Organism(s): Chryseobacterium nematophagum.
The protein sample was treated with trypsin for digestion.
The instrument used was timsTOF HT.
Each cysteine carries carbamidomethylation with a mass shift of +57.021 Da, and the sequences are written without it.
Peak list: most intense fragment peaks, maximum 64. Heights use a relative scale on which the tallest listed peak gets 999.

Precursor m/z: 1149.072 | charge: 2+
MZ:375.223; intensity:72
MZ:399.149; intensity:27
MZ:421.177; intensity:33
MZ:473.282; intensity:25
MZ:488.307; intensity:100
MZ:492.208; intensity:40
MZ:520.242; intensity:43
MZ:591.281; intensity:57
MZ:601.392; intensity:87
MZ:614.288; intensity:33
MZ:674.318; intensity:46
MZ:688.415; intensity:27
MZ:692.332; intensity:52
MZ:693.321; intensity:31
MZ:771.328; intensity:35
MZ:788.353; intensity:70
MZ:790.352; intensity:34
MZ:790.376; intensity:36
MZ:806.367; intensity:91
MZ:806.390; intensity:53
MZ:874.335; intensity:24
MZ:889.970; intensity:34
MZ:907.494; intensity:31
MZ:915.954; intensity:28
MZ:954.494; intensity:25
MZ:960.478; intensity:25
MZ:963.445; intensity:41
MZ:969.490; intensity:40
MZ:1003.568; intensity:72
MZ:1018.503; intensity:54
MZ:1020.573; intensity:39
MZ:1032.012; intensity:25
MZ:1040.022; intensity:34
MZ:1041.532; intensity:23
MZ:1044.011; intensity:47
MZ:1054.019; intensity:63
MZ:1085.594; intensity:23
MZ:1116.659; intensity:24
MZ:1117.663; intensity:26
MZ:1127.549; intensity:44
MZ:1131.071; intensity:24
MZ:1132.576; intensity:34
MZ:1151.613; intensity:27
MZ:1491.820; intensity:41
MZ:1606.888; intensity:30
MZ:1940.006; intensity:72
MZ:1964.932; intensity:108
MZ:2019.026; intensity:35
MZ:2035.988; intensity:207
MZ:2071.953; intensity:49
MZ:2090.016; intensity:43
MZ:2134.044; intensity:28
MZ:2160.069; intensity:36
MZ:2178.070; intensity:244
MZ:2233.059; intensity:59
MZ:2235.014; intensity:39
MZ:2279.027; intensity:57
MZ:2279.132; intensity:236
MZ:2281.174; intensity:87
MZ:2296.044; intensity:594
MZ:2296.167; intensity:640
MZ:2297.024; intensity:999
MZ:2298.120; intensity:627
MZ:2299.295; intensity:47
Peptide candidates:
1. VDAAYATNPN[Deamidated]YITSDVIIIDK: 50%
2. VDAAYATNPNYITSDVIIIDK via the M+1 peak: 35%
Deamidation and a 13C precursor both add about 1 Da.
Species: Chryseobacterium nematophagum
Observed mass: 2296.129 Da
Assigned peaks for the leading candidate:
y3: 375.223
y4: 488.307
b5: 520.242
b6: 591.281
y5: 601.392
b7-H2O: 674.318
b7: 692.332
b8-H2O: 788.353
b8: 806.367
y9: 1003.568
y10: 1116.659
y10 isotope: 1117.663
y13: 1491.820
b19-NH3: 2019.026
b19: 2035.988
b20-NH3: 2134.044